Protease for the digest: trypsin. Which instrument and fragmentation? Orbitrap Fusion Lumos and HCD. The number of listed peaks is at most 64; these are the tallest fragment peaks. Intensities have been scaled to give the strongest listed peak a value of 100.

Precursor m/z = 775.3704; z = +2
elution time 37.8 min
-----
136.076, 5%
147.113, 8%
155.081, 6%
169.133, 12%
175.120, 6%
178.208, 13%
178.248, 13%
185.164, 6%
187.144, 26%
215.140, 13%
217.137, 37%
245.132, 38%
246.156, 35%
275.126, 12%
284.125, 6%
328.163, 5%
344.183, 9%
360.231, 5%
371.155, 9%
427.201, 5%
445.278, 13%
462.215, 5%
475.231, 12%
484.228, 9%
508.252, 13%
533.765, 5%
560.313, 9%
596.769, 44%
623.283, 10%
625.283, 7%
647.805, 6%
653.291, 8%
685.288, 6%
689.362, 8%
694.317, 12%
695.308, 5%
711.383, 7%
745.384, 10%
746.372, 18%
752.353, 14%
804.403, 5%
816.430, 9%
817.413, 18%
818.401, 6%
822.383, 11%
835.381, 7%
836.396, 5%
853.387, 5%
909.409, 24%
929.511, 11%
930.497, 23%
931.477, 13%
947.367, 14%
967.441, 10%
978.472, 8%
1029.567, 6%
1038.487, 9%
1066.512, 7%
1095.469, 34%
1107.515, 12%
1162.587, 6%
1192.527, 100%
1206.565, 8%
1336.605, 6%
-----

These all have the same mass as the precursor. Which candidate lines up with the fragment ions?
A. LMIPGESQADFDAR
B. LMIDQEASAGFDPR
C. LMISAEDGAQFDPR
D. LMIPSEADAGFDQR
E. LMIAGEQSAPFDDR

A fits best. Tally of matched b and y ions: 11 for A, 5 for B, 4 for C, 5 for D and 4 for E.

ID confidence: 0.99
Ion assignments: y1 at 175.120; y2 at 246.156; y4 at 508.252; y5 at 623.283; y6 at 694.317; y7 at 822.383; y8 at 909.409; y10 at 1095.469; y11 at 1192.527; y11++ at 596.769; b2 at 245.132; a2 at 217.137; internal-PG at 155.081; internal-PGE at 284.125; internal-PGES at 371.155